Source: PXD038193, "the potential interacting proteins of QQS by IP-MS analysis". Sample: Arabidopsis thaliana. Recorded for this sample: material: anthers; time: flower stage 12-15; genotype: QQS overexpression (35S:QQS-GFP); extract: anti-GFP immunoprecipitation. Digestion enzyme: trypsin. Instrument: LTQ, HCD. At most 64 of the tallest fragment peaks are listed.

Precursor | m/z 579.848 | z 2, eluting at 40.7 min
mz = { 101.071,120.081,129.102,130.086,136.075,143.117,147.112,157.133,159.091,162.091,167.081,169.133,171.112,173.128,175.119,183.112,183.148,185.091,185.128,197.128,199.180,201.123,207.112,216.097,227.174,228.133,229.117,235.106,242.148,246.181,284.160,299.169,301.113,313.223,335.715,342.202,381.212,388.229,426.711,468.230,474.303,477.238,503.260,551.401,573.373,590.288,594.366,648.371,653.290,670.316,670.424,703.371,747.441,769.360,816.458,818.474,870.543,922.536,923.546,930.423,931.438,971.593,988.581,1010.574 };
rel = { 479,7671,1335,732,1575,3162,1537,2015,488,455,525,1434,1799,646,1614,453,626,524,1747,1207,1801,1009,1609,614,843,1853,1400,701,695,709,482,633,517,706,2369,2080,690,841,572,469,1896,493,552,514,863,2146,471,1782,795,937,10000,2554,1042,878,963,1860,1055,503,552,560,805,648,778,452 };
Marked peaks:
y1: 147.112
y3: 381.212
y6: 648.371
y7: 747.441
y8: 818.474
y10: 988.581
b2: 171.112
b3: 228.133
y1-H2O: 129.102
y1-NH3: 130.086
y2-NH3: 201.123
a2: 143.117
int(GLA): 242.148
immonium Y: 136.075
Leading candidate: GIGLAVGPIYAK
Probability correct: 0.99
Mods: none
Calculated monoisotopic mass: 1157.6808 Da
Explained intensity: 24%
Cleavages seen: 7 of 11
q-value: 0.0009
Measured neutral mass: 1157.681 Da
Peptide ends: one end was not made by the enzyme